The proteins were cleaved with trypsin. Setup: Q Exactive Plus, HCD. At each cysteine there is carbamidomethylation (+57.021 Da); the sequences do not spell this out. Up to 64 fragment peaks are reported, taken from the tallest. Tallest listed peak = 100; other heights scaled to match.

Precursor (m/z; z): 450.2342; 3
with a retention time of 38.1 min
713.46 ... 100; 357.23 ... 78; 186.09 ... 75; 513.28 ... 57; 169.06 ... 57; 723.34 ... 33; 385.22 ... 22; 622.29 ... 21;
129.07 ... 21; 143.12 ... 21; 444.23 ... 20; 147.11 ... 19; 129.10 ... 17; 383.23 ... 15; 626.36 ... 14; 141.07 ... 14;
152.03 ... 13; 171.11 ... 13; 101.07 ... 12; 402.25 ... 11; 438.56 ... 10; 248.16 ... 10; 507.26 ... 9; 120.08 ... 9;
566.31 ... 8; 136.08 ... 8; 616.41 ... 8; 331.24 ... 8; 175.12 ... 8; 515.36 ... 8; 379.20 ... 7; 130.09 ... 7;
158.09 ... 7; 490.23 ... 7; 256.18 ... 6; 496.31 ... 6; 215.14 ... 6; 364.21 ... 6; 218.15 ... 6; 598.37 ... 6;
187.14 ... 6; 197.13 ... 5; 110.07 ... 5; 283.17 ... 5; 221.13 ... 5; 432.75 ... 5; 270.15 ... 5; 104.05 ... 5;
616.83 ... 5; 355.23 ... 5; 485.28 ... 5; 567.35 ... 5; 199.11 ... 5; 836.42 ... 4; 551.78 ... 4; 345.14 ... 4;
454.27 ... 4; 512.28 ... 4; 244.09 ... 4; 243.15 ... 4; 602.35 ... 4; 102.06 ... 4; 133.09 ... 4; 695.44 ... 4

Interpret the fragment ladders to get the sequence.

A precursor at m/z 450.2342 with charge 3+ means a neutral mass of 1347.681 Da.

y series from the C-terminal end, starting value H2O + H+ (19.018):
y1 147.11: +128.09 = K
y2 248.16: +101.05 = T
y3 379.20: +131.04 = M
y4 507.26: +128.06 = Q
y5 622.29: +115.03 = D
y6 723.34: +101.05 = T
y7 836.42: +113.08 = L/I
Remaining mass between the last y ion and MH+: 512.27 = a gap of unknown composition

b series, reading in from the N-terminus, initial value a proton (1.007):
b2 256.18: +255.17 = a gap (could be R + V, in either order)
b3 385.22: +129.04 = E
b4 513.28: +128.06 = Q
b5 626.36: +113.08 = L/I

The steps fix {255.17}EQLTDQMTK, where a mass stands for residues that they leave open. Read L as L or I.

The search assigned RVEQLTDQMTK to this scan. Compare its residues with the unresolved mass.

255.17 = RV (calculated 255.170)
Peptide mass: 1347.682 Da (calculated).

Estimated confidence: 99%
Explained peaks:
101.07 → Imm-Q
102.06 → Imm-E
104.05 → Imm-M
129.10 → y1-H2O
130.09 → y1-NH3
147.11 → y1
248.16 → y2
256.18 → b2
345.14 → TDQ internal
364.21 → b6++
379.20 → y3
385.22 → b3
444.23 → p-H2O+++
485.28 → a4
490.23 → y4-NH3
507.26 → y4
513.28 → b4
598.37 → a5
622.29 → y5
626.36 → b5
723.34 → y6
836.42 → y7